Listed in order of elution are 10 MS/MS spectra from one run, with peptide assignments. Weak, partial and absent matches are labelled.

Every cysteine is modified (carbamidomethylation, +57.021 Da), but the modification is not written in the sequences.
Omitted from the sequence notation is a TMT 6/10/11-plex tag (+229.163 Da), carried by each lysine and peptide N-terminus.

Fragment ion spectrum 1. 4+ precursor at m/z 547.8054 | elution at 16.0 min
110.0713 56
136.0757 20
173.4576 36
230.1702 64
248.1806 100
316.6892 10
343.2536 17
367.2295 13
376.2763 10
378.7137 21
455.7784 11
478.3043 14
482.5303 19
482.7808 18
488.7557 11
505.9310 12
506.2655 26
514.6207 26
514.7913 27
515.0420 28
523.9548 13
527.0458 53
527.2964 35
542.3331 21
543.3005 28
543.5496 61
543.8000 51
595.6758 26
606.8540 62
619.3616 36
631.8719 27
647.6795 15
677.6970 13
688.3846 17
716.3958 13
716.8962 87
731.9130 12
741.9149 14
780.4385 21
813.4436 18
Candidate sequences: no confident match

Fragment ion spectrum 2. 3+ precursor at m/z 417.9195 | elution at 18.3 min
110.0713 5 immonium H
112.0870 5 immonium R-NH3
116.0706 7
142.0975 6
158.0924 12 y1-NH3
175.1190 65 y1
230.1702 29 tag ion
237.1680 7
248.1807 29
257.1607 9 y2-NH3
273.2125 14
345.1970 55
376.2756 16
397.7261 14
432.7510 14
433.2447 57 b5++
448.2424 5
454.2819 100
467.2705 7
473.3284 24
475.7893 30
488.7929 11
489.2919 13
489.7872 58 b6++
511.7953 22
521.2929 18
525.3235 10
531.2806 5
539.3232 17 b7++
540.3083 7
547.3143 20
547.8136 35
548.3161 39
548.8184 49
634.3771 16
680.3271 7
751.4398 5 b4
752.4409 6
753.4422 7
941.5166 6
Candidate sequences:
- LRHDNIVR: about even

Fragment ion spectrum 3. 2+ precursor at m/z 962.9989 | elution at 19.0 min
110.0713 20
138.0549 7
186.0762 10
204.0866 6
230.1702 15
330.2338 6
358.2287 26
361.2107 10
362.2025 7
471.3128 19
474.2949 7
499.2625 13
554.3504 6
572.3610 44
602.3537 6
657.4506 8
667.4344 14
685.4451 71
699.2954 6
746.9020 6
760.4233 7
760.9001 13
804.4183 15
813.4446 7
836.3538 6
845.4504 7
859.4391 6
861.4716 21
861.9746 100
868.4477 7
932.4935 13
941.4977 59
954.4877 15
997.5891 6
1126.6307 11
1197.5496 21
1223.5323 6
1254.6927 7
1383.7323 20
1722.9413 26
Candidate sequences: no peptide assigned

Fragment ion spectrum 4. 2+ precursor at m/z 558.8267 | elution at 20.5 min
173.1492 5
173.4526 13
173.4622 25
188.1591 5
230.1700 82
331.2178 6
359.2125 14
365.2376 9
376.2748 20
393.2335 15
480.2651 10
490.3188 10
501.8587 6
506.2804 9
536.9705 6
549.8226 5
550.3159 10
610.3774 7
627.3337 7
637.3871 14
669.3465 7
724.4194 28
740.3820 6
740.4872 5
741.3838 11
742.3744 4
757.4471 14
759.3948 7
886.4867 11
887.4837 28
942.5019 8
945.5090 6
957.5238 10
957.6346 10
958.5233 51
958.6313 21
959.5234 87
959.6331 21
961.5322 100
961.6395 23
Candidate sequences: unknown

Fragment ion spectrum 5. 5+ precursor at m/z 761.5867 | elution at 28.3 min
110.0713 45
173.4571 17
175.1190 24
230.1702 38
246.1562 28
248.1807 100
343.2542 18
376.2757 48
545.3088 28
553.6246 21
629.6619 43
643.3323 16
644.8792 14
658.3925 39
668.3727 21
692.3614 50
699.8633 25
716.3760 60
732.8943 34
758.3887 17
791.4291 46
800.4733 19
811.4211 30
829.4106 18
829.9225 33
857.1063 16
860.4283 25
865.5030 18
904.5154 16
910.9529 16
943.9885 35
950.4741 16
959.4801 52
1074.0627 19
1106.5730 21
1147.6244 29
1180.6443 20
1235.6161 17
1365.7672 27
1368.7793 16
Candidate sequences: no reliable match

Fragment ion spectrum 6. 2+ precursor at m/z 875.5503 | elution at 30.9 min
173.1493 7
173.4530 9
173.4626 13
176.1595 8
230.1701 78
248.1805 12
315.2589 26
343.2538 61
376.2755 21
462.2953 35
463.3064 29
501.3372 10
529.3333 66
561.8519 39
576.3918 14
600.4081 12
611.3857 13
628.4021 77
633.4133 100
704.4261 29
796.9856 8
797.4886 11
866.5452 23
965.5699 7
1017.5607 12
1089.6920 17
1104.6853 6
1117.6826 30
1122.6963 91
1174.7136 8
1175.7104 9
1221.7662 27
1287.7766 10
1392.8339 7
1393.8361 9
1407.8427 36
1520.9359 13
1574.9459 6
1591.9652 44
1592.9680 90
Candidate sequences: unknown

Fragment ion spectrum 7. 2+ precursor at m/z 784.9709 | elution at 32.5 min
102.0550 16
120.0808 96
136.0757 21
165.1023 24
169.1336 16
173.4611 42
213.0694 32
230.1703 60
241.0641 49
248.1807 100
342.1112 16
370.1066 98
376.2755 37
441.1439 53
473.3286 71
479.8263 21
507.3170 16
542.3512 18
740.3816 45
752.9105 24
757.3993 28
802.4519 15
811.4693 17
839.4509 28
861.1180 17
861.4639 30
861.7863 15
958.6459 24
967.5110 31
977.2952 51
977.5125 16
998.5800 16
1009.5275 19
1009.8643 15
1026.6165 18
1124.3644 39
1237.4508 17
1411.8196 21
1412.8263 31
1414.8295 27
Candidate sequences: no peptide assigned

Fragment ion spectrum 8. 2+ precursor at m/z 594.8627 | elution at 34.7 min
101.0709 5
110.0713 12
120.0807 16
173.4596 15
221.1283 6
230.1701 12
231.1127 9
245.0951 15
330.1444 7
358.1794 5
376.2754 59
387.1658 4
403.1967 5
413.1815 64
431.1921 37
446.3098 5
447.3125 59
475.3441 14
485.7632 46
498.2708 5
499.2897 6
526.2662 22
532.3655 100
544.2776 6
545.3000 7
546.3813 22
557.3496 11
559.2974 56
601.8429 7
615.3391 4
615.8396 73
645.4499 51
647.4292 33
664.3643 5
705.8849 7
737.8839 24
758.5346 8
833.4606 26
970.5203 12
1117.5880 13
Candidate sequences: no reliable match

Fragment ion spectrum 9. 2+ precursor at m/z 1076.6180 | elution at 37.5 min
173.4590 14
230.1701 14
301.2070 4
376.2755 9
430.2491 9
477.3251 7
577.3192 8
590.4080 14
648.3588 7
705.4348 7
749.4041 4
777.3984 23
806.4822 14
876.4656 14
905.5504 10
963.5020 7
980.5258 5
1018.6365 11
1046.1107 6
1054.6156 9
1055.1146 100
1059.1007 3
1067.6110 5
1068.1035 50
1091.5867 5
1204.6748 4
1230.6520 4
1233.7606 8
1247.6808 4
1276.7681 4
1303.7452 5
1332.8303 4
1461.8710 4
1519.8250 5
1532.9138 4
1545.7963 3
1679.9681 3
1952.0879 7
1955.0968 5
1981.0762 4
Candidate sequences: unknown

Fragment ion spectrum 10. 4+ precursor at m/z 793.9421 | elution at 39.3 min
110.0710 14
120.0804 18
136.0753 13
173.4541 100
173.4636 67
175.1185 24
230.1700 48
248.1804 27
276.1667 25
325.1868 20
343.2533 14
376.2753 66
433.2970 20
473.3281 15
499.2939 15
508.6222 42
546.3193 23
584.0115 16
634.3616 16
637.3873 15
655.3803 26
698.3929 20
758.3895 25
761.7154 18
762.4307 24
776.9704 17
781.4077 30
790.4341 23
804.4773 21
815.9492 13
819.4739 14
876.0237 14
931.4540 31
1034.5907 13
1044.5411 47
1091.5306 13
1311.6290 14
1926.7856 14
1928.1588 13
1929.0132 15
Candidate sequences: no reliable match

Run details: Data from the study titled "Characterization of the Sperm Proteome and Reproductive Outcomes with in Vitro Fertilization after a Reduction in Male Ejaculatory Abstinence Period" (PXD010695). The sample was prepared from Homo sapiens. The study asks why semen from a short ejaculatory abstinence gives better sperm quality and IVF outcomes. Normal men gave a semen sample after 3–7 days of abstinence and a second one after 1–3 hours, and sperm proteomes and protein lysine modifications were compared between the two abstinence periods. Recorded for this sample: material: sperm from semen; clinical group: normal. The digestion used trypsin. How were the spectra acquired? On Orbitrap Fusion, using HCD.